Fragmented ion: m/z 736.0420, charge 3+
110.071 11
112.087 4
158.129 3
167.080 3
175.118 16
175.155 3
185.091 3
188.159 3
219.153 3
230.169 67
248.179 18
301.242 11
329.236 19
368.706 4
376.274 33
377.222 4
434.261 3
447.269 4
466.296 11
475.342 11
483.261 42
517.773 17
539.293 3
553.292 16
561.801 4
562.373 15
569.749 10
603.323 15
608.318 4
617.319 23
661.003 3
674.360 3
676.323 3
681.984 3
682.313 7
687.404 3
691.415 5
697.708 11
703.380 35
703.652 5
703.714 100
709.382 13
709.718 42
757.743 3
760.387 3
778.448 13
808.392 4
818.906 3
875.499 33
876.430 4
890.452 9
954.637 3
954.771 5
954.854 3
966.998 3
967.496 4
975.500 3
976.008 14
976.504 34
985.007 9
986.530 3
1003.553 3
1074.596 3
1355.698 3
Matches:
  [TMT6plex]-VHMRPDS[Phospho]AQPSESVK[TMT6plex] | confident, 99%
Mods: a TMT 6/10/11-plex tag on the N-terminus, phosphorylation on S7 and a TMT 6/10/11-plex tag on K15; Calculated mass: 2205.1019 Da; Precursor mass error: +1.0 ppm; Share of listed intensity explained: 51%; Backbone bonds with an ion: 12 of 14; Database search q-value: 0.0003; Protein: Uncharacterized protein (CHLRE_09g387912v5, A0A2K3DDV8); Position in protein: 1403-1417; Taxon: Chlamydomonas reinhardtii; Observed mass: 2205.104 Da
Assigned peaks: imm H = 110.071, imm R-NH3 = 112.087, internal-PS-H2O = 167.080, internal-PS = 185.091, intact tag = 230.169, a1 = 301.242, b1 = 329.236, b4-NH3++ = 368.706, y1 = 376.274, b4++ = 377.222, b2 = 466.296, y2 = 475.342, b6++ = 483.261, b7-H3PO4++ = 517.773, b8-H3PO4++ = 553.292, y3 = 562.373, b9-H3PO4++ = 617.319, y4 = 691.415, precursor-H3PO4+++ = 703.380, y5 = 778.448, y6 = 875.499, y14-H3PO4++ = 890.452, y7-NH3 = 986.530, y7 = 1003.553, y8 = 1074.596, y11-H3PO4 = 1355.698

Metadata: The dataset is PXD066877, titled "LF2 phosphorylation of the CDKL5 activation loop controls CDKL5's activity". The sample is from Chlamydomonas reinhardtii. The sample: method: TMT 6-plex, Q Exactive Plus. Digested with trypsin. Fragmentation was carried out by HCD.